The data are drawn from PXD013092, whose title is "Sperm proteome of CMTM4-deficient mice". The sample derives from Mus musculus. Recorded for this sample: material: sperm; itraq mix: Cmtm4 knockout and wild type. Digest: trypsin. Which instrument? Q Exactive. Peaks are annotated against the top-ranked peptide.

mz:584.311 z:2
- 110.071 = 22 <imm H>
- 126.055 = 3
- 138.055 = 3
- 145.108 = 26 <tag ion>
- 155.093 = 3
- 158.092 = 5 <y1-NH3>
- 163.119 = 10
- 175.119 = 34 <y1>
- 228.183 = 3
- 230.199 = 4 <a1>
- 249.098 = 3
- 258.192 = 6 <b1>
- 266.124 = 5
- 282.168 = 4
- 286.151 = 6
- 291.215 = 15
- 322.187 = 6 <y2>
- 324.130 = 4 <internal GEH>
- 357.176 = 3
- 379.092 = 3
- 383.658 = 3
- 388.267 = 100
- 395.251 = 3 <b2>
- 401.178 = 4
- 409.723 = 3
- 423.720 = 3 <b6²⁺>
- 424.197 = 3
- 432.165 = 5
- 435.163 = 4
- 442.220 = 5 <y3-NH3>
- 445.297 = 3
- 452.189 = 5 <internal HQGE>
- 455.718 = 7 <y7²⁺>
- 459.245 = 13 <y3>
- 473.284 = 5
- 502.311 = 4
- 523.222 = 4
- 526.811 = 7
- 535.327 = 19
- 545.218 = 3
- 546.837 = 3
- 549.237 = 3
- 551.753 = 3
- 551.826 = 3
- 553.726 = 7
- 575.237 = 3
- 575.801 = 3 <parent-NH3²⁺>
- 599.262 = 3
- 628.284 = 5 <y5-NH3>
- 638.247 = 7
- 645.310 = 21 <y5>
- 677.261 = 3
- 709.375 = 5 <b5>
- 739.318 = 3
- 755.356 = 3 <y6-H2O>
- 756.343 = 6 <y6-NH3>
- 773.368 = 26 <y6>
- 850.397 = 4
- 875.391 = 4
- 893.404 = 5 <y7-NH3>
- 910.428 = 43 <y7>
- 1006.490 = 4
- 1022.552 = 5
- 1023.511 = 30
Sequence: [iTRAQ4plex]-IHQGEHFR (confidence 99%)
Molecular formula: C49[13C]3H78N17[15N]O13; Monoisotopic mass: 1166.6067 Da; Explained intensity: 46%; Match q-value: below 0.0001; Taxon: Mus musculus